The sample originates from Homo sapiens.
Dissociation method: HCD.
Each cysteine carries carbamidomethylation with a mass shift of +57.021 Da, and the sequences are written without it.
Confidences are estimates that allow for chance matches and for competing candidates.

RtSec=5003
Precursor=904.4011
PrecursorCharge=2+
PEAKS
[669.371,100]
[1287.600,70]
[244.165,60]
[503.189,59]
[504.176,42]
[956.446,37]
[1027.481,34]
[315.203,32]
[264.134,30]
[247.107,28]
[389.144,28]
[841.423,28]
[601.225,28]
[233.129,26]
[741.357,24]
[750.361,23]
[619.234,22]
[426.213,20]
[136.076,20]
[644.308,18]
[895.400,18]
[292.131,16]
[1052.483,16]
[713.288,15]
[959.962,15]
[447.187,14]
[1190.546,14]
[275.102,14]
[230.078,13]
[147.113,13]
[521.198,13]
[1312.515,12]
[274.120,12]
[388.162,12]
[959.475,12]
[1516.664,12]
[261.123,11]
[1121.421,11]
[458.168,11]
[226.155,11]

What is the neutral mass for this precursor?
A neutral mass of 1806.788 Da follows from (m/z − 1.00728) × 2.

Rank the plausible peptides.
{"QYNDPYADGDPAWAPK": "high"}

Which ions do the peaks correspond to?
147.113 → y1
244.165 → y2
315.203 → y3
669.371 → y6
841.423 → y8
956.446 → y9
1027.481 → y10
1190.546 → y11
1287.600 → y12
644.308 → y12^2+
1516.664 → y14
292.131 → b2
521.198 → b4
226.155 → y2-H2O
274.120 → b2-H2O
275.102 → b2-NH3
388.162 → b3-H2O
389.144 → b3-NH3
503.189 → b4-H2O
504.176 → b4-NH3
601.225 → b5-NH3
1121.421 → b10-H2O
264.134 → a2
895.400 → parent-H2O^2+
230.078 → int(ND)
233.129 → int(PY-CO)
261.123 → int(PY)
426.213 → int(PAWA)
447.187 → int(DPYA)
619.234 → int(PYADGD)
136.076 → Imm-Y

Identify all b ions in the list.
b2 and b4.

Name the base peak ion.
The identity of the m/z 669.371 peak is y6: the last 6 residues (PAWAPK), charge 1+.